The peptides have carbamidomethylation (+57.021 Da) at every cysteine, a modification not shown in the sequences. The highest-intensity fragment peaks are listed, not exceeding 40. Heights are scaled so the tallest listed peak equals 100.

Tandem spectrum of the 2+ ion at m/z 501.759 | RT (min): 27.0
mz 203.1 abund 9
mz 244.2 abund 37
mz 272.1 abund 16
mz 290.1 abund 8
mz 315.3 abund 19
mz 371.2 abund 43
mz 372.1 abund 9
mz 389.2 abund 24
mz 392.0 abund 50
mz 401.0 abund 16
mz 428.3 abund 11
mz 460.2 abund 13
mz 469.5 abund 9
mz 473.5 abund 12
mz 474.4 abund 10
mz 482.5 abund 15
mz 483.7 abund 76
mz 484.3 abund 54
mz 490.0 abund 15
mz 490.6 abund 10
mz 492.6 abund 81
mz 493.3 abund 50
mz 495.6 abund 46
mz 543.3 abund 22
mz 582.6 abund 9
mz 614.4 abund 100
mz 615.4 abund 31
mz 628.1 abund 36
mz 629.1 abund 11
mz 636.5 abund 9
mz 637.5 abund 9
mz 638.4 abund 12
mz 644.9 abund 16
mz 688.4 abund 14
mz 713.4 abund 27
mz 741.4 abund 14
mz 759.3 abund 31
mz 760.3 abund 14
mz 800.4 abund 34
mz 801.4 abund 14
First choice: DSSVADLAPK
Confidence: 99%
Modified residues: none; Matched intensity: 57%; Bonds covered: 7 of 9; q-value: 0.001; Measured neutral mass: 1001.503 Da; Cleavage: one end was not made by the enzyme; Order not shown by the fragments: D1-S2, P9-K10
Fragment assignments: 203.1 (b2); 244.2 (y2); 272.1 (b3-H2O); 290.1 (b3); 315.3 (y3); 371.2 (b4-H2O); 372.1 (b4-H2O+i); 389.2 (b4); 401.0 (y8^2); 428.3 (y4); 460.2 (b5); 492.6 (precursor-H2O^2); 543.3 (y5); 614.4 (y6); 615.4 (y6+i); 688.4 (b7); 713.4 (y7); 741.4 (b8-H2O); 759.3 (b8); 760.3 (b8+i); 800.4 (y8); 801.4 (y8+i)

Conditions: Conditions of this sample: run type: standard; material: synthetic tryptic peptide pool. Instrument and fragmentation method: Orbitrap Fusion ETD, CID. Low-resolution MS/MS; allow 0.5 m/z on fragment masses. The sample consists of synthetic peptides.